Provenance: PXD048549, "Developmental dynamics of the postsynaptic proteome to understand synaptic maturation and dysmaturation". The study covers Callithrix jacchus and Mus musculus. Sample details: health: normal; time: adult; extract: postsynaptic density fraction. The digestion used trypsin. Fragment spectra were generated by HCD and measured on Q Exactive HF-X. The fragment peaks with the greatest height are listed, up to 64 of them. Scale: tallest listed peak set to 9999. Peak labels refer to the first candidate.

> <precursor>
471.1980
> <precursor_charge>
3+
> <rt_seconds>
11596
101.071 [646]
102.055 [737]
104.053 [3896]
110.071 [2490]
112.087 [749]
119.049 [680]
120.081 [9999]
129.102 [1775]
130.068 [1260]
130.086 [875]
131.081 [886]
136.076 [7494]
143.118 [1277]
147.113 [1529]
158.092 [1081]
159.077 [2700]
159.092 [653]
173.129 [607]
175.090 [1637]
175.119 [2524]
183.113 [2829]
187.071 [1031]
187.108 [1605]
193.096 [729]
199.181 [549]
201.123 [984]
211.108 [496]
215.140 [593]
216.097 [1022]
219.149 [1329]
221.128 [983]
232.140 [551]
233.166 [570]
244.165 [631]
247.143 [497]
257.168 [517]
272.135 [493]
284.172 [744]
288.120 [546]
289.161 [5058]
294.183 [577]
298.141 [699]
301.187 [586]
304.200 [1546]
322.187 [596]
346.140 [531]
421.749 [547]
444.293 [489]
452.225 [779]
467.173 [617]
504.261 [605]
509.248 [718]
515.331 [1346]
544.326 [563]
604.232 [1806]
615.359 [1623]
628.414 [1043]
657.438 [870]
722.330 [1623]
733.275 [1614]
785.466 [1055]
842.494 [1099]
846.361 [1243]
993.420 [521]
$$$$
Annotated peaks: [(175.119, "y1 +R"), (467.173, "y3 +MC[Carboxymethyl]"), (604.232, "y4 +H"), (733.275, "y5 +E"), (846.361, "y6 +L"), (993.420, "y7 +F"), (158.092, "y1-NH3"), (175.090, "a2"), (288.120, "int ADT"), (102.055, "immonium E"), (104.053, "immonium M"), (110.071, "immonium H"), (112.087, "immonium R-NH3"), (120.081, "immonium F")]
Top hit: MADTFLEHMC[Carboxymethyl]R (prob. 0.95)
Modifications: carboxymethylation on C10
Peptide ends: one end was not made by the enzyme